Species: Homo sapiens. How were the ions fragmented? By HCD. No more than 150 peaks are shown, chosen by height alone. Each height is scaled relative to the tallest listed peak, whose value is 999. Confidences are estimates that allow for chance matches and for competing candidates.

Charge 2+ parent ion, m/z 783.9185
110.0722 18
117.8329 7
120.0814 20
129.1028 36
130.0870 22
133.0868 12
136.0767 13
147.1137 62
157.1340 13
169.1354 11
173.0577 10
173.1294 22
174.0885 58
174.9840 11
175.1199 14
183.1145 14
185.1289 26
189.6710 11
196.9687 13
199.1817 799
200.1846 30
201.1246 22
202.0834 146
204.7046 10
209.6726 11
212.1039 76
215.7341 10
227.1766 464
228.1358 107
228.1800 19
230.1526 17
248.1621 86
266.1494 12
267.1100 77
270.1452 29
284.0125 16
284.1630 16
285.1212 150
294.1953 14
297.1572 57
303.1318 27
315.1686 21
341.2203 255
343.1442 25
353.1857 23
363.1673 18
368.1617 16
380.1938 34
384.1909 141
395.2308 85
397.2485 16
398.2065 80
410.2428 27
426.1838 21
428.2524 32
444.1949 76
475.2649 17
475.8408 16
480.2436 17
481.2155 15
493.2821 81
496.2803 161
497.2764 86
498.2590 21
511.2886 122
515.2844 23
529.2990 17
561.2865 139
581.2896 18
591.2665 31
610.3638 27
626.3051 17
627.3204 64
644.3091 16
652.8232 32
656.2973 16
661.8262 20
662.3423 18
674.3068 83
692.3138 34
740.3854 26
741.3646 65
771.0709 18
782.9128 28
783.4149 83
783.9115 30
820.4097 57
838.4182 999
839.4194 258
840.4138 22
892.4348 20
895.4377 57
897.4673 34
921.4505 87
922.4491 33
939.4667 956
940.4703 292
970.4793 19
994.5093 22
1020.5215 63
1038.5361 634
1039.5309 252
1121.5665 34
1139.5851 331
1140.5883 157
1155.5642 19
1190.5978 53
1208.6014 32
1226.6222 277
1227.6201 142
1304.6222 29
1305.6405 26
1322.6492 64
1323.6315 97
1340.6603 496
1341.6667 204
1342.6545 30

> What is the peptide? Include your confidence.
IINSTVTPNMTFTK
Reliability: almost certain

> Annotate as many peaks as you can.
120.0814 = immonium F, 129.1028 = y1-H2O, 130.0870 = y1-NH3, 147.1137 = y1, 173.1294 = internal TV-CO, 174.0885 = internal NS-CO, 183.1145 = internal TV-H2O, 199.1817 = a2, 200.1846 = a2 iso1, 201.1246 = internal TV, 202.0834 = internal NS, 212.1039 = internal PN, 227.1766 = b2, 228.1358 = internal IN, 228.1800 = b2 iso1, 230.1526 = y2-H2O, 248.1621 = y2, 285.1212 = internal NST-H2O, 297.1572 = internal INS-H2O, 303.1318 = internal NST, 315.1686 = internal INS, 341.2203 = b3, 343.1442 = internal PNM, 395.2308 = y3, 410.2428 = b4-H2O, 428.2524 = b4, 444.1949 = internal TPNM, 481.2155 = internal MTFT, 496.2803 = y4, 511.2886 = b5-H2O, 529.2990 = b5, 561.2865 = y10-H2O²⁺, 591.2665 = internal PNMTF, 610.3638 = b6-H2O, 627.3204 = y5, 661.8262 = y12-H2O²⁺, 692.3138 = internal PNMTFT, 741.3646 = y6, 820.4097 = y7-H2O, 838.4182 = y7, 839.4194 = y7 iso1, 921.4505 = y8-H2O, 922.4491 = y8-H2O iso1, 939.4667 = y8, 940.4703 = y8 iso1, 1020.5215 = y9-H2O, 1038.5361 = y9, 1039.5309 = y9 iso1, 1121.5665 = y10-H2O, 1139.5851 = y10, 1140.5883 = y10 iso1, 1208.6014 = y11-H2O, 1226.6222 = y11, 1227.6201 = y11 iso1, 1322.6492 = y12-H2O, 1323.6315 = y12-NH3, 1340.6603 = y12, 1341.6667 = y12 iso1

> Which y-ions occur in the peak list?
y1, y2, y3, y4, y5, y6, y7, y8, y9, y10, y11 and y12.

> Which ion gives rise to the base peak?
m/z 838.4182 = y7; the last 7 residues (PNMTFTK), charge 1+.

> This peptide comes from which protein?
Homer protein homolog 3 (HOMER3, Q9NSC5), residues 59 to 72.